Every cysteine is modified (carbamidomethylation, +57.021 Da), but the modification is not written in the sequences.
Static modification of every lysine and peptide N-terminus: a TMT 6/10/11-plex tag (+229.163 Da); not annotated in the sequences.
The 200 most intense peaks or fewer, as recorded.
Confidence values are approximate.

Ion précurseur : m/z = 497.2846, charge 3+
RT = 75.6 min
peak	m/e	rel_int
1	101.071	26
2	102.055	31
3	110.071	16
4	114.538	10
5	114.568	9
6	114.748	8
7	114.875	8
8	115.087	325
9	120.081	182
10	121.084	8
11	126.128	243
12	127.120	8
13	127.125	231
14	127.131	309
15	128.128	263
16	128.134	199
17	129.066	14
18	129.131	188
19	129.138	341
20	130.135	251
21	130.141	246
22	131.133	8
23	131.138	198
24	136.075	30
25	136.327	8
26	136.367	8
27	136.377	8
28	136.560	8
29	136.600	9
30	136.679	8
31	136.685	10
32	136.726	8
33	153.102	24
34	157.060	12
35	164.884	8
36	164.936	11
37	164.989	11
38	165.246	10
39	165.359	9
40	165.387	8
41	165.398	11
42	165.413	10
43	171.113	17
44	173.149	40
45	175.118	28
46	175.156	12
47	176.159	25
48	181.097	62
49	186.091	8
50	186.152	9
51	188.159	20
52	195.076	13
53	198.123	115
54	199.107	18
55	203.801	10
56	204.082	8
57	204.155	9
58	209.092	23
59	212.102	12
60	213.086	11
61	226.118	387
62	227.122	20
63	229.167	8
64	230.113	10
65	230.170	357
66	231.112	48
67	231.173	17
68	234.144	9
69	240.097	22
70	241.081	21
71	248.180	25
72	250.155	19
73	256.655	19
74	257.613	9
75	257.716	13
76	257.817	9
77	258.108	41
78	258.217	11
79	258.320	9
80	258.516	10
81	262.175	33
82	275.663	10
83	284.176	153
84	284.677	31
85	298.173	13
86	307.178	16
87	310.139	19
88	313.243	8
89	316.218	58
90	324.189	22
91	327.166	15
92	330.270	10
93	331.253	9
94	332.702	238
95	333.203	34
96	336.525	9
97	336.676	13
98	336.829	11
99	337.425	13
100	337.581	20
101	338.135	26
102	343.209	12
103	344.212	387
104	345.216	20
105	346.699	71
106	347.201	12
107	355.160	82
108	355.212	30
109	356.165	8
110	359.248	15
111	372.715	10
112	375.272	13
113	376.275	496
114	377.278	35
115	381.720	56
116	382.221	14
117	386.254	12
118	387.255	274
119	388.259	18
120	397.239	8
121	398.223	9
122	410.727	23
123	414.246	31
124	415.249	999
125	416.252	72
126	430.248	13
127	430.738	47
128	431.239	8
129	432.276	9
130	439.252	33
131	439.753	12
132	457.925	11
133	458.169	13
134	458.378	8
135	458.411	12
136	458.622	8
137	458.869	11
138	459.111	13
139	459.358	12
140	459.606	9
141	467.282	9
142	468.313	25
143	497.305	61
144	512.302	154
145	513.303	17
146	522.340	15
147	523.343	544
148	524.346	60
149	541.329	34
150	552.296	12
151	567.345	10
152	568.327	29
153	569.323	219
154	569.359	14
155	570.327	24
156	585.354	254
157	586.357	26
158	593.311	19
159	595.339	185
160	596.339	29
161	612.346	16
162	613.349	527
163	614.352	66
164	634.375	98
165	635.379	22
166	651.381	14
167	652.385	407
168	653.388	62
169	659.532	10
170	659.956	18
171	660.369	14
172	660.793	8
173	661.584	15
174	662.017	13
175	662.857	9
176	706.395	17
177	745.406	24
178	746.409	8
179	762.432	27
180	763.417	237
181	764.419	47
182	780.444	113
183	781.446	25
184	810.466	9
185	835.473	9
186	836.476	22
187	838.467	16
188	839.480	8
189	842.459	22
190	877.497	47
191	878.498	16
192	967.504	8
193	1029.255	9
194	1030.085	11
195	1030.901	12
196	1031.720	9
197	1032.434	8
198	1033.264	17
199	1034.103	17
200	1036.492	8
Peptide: NAPTPQEFK - 0.99
Mods: only the fixed ones; Calculated monoisotopic mass: 1488.8342 Da; Backbone bonds with an ion: 8 of 8; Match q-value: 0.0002; Protein: Neural cell adhesion molecule 1 (Ncam1, P13595); Precursor neutral mass: 1488.832 Da
Ion assignments: imm(Q) (101.071) | imm(E) (102.055) | imm(F) (120.081) | imm(F) 13C (121.084) | reporter ion (126.128) | reporter ion (127.120) | reporter ion (127.125) | reporter ion (127.131) | reporter ion (128.128) | reporter ion (128.134) | reporter ion (129.131) | reporter ion (129.138) | reporter ion (130.135) | reporter ion (130.141) | reporter ion (131.133) | reporter ion (131.138) | int PT-28 (171.113) | int PT-18 (181.097) | int PQ-28 (198.123) | int PT (199.107) | int PQ (226.118) | int PQ 13C (227.122) | int QE-28 (230.113) | tag ion (230.170) | tag ion 13C (231.173) | int QE-18 (240.097) | int QE (258.108) | y2^2+ (262.175) | a1 (316.218) | int TPQ (327.166) | b1 (344.212) | b1 13C (345.216) | int PQE (355.160) | int PQE 13C (356.165) | y1-17 (359.248) | y1 (376.275) | y1 13C (377.278) | y4-18^2+ (381.720) | y4-18^2+ 13C (382.221) | a2 (387.255) | a2 13C (388.259) | b2-18 (397.239) | b2-17 (398.223) | b2 (415.249) | b2 13C (416.252) | y5-18^2+ (430.248) | y5-17^2+ (430.738) | y5-17^2+ 13C (431.239) | y5^2+ (439.252) | y5^2+ 13C (439.753) | b3 (512.302) | b3 13C (513.303) | y2 (523.343) | y2 13C (524.346) | a4 (585.354) | a4 13C (586.357) | b4-18 (595.339) | b4-18 13C (596.339) | b4 (613.349) | b4 13C (614.352) | y3-18 (634.375) | y3-18 13C (635.379) | y3 (652.385) | y3 13C (653.388) | y4-18 (762.432) | y4-17 (763.417) | y4-17 13C (764.419) | y4 (780.444) | y4 13C (781.446) | a6 (810.466) | b6 (838.467) | y5 (877.497) | y5 13C (878.498) | b7 (967.504)

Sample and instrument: The sample comes from Mus musculus. The proteins had been digested by trypsin. The peptide ions were fragmented by HCD; the mass spectrometer was Q Exactive.